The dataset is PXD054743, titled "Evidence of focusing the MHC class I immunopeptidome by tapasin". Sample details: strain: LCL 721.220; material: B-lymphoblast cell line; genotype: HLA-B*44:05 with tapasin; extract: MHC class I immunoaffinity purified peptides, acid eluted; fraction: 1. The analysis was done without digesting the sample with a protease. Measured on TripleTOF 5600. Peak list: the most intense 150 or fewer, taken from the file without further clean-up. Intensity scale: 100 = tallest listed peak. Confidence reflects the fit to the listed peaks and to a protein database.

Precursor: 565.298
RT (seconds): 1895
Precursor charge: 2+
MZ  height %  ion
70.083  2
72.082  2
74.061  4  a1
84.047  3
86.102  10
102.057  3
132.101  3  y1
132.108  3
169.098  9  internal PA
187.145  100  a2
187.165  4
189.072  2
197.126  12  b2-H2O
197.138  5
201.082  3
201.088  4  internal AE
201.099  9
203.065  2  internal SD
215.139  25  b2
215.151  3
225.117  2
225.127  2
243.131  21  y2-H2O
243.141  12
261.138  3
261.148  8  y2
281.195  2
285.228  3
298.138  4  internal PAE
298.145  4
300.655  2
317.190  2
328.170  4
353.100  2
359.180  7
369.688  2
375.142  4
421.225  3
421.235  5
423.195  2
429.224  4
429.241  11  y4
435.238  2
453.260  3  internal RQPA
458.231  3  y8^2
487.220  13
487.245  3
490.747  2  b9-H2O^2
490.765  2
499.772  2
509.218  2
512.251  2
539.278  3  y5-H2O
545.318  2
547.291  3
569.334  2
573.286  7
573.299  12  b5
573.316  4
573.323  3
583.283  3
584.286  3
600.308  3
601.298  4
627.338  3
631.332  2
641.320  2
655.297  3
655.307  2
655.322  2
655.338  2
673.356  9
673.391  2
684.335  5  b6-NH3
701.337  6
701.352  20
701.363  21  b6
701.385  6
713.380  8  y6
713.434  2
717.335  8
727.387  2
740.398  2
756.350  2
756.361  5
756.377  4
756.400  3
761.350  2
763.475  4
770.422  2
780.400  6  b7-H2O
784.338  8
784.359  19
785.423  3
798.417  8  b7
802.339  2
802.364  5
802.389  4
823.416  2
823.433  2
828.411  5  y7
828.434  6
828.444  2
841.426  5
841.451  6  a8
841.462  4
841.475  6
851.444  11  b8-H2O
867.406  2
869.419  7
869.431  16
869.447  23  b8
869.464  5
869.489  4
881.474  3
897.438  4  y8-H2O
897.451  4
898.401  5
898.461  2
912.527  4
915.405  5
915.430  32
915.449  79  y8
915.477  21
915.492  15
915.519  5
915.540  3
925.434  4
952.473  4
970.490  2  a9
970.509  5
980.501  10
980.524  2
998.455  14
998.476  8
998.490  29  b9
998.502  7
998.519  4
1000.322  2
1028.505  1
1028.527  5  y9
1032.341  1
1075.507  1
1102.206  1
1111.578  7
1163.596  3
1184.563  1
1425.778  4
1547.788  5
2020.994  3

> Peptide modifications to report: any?
No.

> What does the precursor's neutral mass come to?
1128.581 Da, which is the difference m/z − 1.00728 multiplied by 2.

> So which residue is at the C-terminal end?
L/I, leucine or isoleucine.

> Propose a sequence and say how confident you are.
TLSDRQPAEL
How sure: confident

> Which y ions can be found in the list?
y1, y2, y4, y6, y7, y8 and y9.

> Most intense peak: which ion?
The peak at m/z 187.145 is assigned to a2, which represents the first 2 residues (TL), charge 1+, minus CO.